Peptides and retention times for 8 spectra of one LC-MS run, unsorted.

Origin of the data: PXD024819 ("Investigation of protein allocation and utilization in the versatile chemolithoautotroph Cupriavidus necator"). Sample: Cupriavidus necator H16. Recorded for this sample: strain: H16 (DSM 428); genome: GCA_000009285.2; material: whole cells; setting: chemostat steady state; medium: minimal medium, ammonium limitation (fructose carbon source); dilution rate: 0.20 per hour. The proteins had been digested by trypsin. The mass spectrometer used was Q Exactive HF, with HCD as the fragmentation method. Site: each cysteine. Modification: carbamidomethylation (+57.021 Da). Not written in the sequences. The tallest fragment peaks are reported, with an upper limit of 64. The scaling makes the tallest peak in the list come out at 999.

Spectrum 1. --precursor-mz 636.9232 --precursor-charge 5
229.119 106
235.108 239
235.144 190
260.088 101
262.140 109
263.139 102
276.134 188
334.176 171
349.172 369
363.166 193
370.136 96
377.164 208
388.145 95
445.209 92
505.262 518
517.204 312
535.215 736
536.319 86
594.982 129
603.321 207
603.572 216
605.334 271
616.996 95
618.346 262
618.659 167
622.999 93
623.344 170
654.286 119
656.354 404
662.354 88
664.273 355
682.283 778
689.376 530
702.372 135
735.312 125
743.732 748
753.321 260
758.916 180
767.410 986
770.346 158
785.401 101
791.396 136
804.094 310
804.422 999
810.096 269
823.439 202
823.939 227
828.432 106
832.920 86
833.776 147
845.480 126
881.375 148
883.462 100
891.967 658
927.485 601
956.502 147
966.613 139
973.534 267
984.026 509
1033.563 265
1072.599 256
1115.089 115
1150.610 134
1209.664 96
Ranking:
1. FGASGDFAQAYVIAHEIGHHVQNLLGVSDK (high)
Fragment assignments: 767.41 (y21^3), 682.28 (b7), 743.73 (y20^3), 535.22 (b6), 891.97 (y16^2), 927.49 (y17^2), 689.38 (y19^3), 505.26 (y5), 984.03 (y18^2), 656.35 (y18^3), 349.17 (y3), 664.27 (b7-H2O), 517.20 (b6-H2O), 605.33 (y11^2), 810.10 (y22^3), 973.53 (y9), 1033.56 (y19^2), 618.35 (y6), 753.32 (b8), 1072.60 (y10), 235.11 (int AY), 823.94 (y15^2 13C), 823.44 (y15^2), 363.17 (b4), 235.14 (int YV-CO), 276.13 (b3), 758.92 (y14^2), 334.18 (int AYV), 618.66 (y17^3), 881.38 (b9), 956.50 (y9-NH3), 833.78 (y23^3), 702.37 (y13^2), 1150.61 (y21^2), 594.98 (y16^3), 845.48 (y8), 735.31 (b8-H2O), 654.29 (a7), 1115.09 (y20^2), 262.14 (y2), 263.14 (int YV), 260.09 (int SGD), 1209.66 (y11)
Retention time: 60.8 min

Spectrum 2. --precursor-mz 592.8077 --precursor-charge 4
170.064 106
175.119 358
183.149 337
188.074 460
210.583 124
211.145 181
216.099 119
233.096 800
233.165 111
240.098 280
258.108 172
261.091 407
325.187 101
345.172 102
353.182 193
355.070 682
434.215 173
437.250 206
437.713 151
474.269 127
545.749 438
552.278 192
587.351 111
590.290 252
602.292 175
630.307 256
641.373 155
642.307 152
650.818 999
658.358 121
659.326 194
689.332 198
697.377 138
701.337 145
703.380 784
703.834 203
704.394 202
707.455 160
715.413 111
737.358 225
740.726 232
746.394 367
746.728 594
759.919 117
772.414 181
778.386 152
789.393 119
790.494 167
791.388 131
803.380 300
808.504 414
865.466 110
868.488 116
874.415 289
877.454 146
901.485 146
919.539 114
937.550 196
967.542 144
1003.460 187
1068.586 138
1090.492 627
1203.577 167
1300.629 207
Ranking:
1. MEGGIRLPLTPLSEANHDYVR (high)
Fragment assignments: 650.82 (y11^2), 233.10 (a2), 703.38 (y19^3), 1090.49 (y9), 746.73 (y20^3 13C), 545.75 (y9^2), 261.09 (b2), 746.39 (y20^3), 175.12 (y1), 183.15 (int LP-CO), 803.38 (y6), 874.42 (y7), 1300.63 (y11), 437.25 (y3), 689.33 (y5), 552.28 (y4), 1003.46 (y8), 211.15 (int LP), 602.29 (y10^2), 434.22 (y11^3), 1203.58 (y10), 642.31 (y11-NH3^2), 437.71 (y7^2), 701.34 (y12^2), 967.54 (b9), 1068.59 (b10), 345.17 (y5^2)
Retention time: 44.3 min

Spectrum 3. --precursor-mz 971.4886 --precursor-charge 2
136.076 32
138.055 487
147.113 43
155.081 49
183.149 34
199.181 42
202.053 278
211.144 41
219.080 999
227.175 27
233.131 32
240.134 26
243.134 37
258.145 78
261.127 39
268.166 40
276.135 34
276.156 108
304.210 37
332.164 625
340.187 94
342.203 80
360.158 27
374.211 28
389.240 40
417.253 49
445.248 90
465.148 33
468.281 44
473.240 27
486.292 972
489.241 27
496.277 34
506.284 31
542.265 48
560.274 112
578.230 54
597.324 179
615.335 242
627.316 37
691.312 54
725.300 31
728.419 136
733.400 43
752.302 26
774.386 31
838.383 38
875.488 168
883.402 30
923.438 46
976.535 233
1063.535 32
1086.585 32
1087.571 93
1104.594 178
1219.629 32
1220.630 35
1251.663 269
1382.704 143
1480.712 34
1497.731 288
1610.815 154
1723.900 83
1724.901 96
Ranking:
1. AM(ox)ILDMFQTFIEPLEK (high)
Fragment assignments: 219.08 (b2), 486.29 (y4), 332.16 (b3), 1497.73 (y12), 1251.66 (y10), 615.34 (y5), 976.54 (y8), 597.32 (y5-H2O), 1104.59 (y9), 875.49 (y7), 1610.82 (y13), 1382.70 (y11), 728.42 (y6), 560.27 (b5), 276.16 (y2), 1724.90 (y14 13C), 340.19 (int IEP), 1087.57 (y9-NH3), 445.25 (b4), 1723.90 (y14), 342.20 (int ILD), 258.15 (y2-H2O), 691.31 (b6), 417.25 (a4), 155.08 (b2-CH4SO), 542.27 (b5-H2O), 468.28 (y4-H2O), 147.11 (y1), 199.18 (int IL-CO), 211.14 (int PL), 268.17 (b3-CH4SO), 389.24 (y3), 261.13 (int M(ox)I), 838.38 (b7), 627.32 (b6-CH4SO), 243.13 (int IE), 276.14 (int FQ), 496.28 (b5-CH4SO), 1480.71 (y12-NH3), 183.15 (int PL-CO), 233.13 (int M(ox)I-CO), 1086.59 (y9-H2O), 774.39 (b7-CH4SO), 374.21 (int M(ox)IL), 473.24 (int ILDM), 227.18 (int IL), 360.16 (int LDM), 489.24 (int M(ox)ILD)
Retention time: 75.2 min

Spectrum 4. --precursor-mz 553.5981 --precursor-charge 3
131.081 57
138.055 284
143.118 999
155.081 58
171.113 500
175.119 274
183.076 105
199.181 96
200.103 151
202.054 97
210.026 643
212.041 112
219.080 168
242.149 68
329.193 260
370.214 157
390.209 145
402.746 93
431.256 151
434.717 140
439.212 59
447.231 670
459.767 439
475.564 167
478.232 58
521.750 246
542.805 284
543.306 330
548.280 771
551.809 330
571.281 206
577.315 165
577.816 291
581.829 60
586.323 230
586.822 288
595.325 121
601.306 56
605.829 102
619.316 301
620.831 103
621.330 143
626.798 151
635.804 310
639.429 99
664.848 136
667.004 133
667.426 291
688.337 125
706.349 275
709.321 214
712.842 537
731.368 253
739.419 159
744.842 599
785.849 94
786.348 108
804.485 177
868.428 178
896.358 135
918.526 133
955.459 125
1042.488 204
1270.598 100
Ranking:
1. AVAM(ox)EVSSHGLEQER (high)
Fragment assignments: 143.12 (a2), 744.84 (y13^2), 712.84 (y13-CH4SO^2), 171.11 (b2), 635.80 (y11^2), 175.12 (y1), 731.37 (y6), 521.75 (y9^2), 709.32 (y12^2), 571.28 (y10^2), 1042.49 (y9), 868.43 (y7), 626.80 (y11-H2O^2), 434.72 (y7^2), 955.46 (y8), 1270.60 (y11), 242.15 (b3), 478.23 (y8^2)
Retention time: 21.5 min

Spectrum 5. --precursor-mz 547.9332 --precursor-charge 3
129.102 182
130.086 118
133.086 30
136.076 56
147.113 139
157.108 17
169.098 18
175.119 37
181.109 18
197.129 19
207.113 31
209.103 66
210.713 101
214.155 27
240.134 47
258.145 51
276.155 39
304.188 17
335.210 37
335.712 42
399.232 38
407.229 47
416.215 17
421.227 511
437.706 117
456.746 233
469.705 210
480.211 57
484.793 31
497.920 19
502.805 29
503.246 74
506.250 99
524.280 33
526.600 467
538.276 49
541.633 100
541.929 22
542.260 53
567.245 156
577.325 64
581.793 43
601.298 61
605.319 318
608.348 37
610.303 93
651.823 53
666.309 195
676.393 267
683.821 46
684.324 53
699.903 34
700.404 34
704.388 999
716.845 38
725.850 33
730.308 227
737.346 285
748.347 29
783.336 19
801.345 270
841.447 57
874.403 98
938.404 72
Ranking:
1. RWYVVHAYSGM(ox)EK (high)
Fragment assignments: 704.39 (b5), 421.23 (b6^2), 526.60 (prec-CH4SO^3), 605.32 (b4), 737.35 (y7-CH4SO), 801.35 (y7), 676.39 (a5), 456.75 (b7^2), 730.31 (y6), 469.71 (y8^2), 666.31 (y6-CH4SO), 129.10 (y1-H2O), 567.25 (y5), 147.11 (y1), 130.09 (y1-NH3), 437.71 (y8-CH4SO^2), 506.25 (b3), 874.40 (y8-CH4SO), 610.30 (b10^2), 503.25 (y5-CH4SO), 938.40 (y8), 209.10 (int HA), 577.33 (a4), 601.30 (b10-H2O^2), 841.45 (b6), 480.21 (y4), 136.08 (imm Y), 684.32 (b11^2 13C), 542.26 (prec-NH3^3), 258.15 (y2-H2O), 538.28 (b8^2), 683.82 (b11^2), 581.79 (b9^2), 276.16 (y2), 748.35 (b12^2), 541.93 (prec-H2O^3), 783.34 (y7-H2O), 181.11 (int HA-CO), 416.22 (y4-CH4SO)
Retention time: 25.5 min

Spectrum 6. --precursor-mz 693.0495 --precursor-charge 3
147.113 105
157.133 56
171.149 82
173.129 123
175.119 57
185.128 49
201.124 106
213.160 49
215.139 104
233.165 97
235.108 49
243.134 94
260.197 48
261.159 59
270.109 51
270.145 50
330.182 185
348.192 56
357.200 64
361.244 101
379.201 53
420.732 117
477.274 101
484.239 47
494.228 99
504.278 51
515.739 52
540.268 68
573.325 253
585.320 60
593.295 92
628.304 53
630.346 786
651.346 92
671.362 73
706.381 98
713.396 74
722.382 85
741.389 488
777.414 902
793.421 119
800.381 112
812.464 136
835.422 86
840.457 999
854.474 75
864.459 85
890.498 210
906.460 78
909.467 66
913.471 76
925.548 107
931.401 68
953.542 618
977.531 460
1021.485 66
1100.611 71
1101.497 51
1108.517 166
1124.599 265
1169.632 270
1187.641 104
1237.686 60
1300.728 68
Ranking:
1. VARDEGLVLFSLFGPDTLK (high)
Fragment assignments: 840.46 (b8), 777.41 (y7), 630.35 (y6), 953.54 (b9), 741.39 (b7), 977.53 (y9), 1169.63 (b11-H2O), 1124.60 (y10), 573.33 (y5), 890.50 (y8), 330.18 (int LFS-H2O), 812.46 (a8), 173.13 (int SL-CO), 420.73 (b8^2), 925.55 (a9), 201.12 (int SL), 147.11 (y1), 215.14 (int TL), 1187.64 (b11), 361.24 (y3), 477.27 (b9^2), 233.17 (int LF-CO), 713.40 (a7), 1100.61 (b10), 1300.73 (b12), 909.47 (b17^2), 585.32 (b11-H2O^2), 1237.69 (y11), 261.16 (int LF), 348.19 (int LFS), 628.30 (b6), 270.11 (int GPD), 213.16 (int LV), 235.11 (int FS), 260.20 (y2)
Probably co-isolated: ELVTDIVTVSDAELVDTMK [z=3] - 243.13 (b2), 379.20 (y3), 494.23 (y4), 593.30 (y5), 671.36 (b6), 706.38 (y6), 835.42 (y7), 906.46 (y8), 1021.49 (y9), 1108.52 (y10)
Retention time: 64.1 min

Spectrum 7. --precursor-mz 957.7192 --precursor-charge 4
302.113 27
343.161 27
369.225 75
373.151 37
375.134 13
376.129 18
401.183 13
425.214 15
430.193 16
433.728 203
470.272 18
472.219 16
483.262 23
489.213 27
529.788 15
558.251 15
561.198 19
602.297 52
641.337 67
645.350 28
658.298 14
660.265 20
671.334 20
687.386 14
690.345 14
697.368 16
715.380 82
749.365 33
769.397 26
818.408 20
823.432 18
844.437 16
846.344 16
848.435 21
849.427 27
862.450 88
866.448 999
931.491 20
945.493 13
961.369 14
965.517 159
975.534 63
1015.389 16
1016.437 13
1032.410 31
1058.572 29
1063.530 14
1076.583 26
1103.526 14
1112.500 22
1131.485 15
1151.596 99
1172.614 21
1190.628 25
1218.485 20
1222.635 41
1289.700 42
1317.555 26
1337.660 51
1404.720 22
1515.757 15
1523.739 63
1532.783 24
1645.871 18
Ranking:
1. ILSCQIFLTNVDQIGEMNEVWDAWVPQGNTPPR (high)
Fragment assignments: 866.45 (y8), 433.73 (y8^2), 965.52 (y9), 1151.60 (y10), 862.45 (b7), 715.38 (b6), 369.23 (y3), 641.34 (y6), 1523.74 (y13), 975.53 (b8), 602.30 (b5), 1337.66 (y12), 1289.70 (b11), 1222.64 (y11), 373.15 (int WDA), 1058.57 (b9-H2O), 343.16 (int VDQ), 489.21 (int LSCQ), 302.11 (int WD), 849.43 (y8-NH3), 1076.58 (b9), 769.40 (y7), 1190.63 (b10), 1532.78 (b13), 483.26 (y9^2), 1404.72 (b12), 1172.61 (b10-H2O), 848.44 (y8-H2O), 376.13 (int SCQ), 1645.87 (b14), 470.27 (y4), 430.19 (int TNVD), 697.37 (b6-H2O), 472.22 (int VWDA), 844.44 (b7-H2O), 425.21 (y8-NH3^2), 1515.76 (b13-NH3), 687.39 (a6), 375.13 (int EMN), 401.18 (int VWD)
Retention time: 74.6 min

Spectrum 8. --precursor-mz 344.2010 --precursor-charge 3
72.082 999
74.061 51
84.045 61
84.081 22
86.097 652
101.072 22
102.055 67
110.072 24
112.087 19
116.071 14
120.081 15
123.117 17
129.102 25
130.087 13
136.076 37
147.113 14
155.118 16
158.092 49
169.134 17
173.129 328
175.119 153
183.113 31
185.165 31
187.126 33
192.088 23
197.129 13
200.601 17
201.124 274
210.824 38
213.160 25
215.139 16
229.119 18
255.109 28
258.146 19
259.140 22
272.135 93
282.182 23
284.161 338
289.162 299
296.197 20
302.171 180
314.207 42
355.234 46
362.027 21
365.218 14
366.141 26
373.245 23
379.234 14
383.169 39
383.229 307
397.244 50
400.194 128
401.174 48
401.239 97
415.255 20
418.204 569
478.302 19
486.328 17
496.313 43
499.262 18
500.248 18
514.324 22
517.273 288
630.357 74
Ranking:
1. TVTVLVENR (high)
Fragment assignments: 72.08 (imm V), 86.10 (imm L/I), 418.20 (y3), 284.16 (b3-H2O), 173.13 (a2), 383.23 (b4-H2O), 289.16 (y2), 517.27 (y4), 201.12 (b2), 302.17 (b3), 175.12 (y1), 400.19 (y3-H2O), 401.24 (b4), 272.14 (y2-NH3), 630.36 (y5), 102.06 (imm E), 84.05 (imm E-H2O), 74.06 (a1), 158.09 (y1-NH3), 401.17 (y3-NH3), 496.31 (b5-H2O), 314.21 (int TVL), 183.11 (b2-H2O), 185.17 (int VL-CO), 213.16 (int VL), 373.25 (a4), 259.14 (y4^2), 514.32 (b5), 296.20 (int TVL-H2O), 112.09 (imm R-NH3), 499.26 (y4-H2O), 229.12 (int VE), 500.25 (y4-NH3), 486.33 (a5), 200.60 (y3-H2O^2), 365.22 (y6^2)
Retention time: 30.5 min